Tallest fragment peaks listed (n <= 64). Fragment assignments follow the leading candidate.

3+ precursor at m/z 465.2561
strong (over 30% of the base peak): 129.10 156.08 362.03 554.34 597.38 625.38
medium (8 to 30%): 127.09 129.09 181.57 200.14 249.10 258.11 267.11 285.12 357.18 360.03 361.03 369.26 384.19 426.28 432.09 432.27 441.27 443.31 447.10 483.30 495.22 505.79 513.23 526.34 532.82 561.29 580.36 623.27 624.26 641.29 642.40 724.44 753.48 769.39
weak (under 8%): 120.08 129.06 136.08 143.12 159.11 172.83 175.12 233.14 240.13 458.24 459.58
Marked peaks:
- 120.08: b2-17^2+
- 156.08: y1
- 200.14: int AK
- 258.11: int QE
- 267.11: y2-18
- 285.12: y2
- 357.18: int QEV
- 369.26: b3
- 384.19: y3
- 426.28: b4
- 432.27: b8-18^2+
- 441.27: b8^2+
- 459.58: parent-17^3+
- 495.22: y4-18
- 505.79: b9^2+
- 513.23: y4
- 554.34: b5
- 561.29: y10-17^2+
- 597.38: a6
- 623.27: y5-18
- 624.26: y5-17
- 625.38: b6
- 641.29: y5
- 753.48: b7
- 769.39: y6
Sequence: RVLGQAKQEVEH [99%]
Mods: none
Chemical formula: C59H100N20O19
Calculated mass: 1392.7474 Da
Precursor mass error: -0.6 ppm
Explained intensity: 58%
Protein: Myosin-11 (MYH11, P35749)
Observed mass: 1392.746 Da
Order taken from the database: R1-L3

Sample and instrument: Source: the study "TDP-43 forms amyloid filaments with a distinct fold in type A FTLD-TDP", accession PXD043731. This one is from Homo sapiens. Enzyme: chymotrypsin. Acquisition details: instrument Orbitrap Eclipse, fragmentation HCD.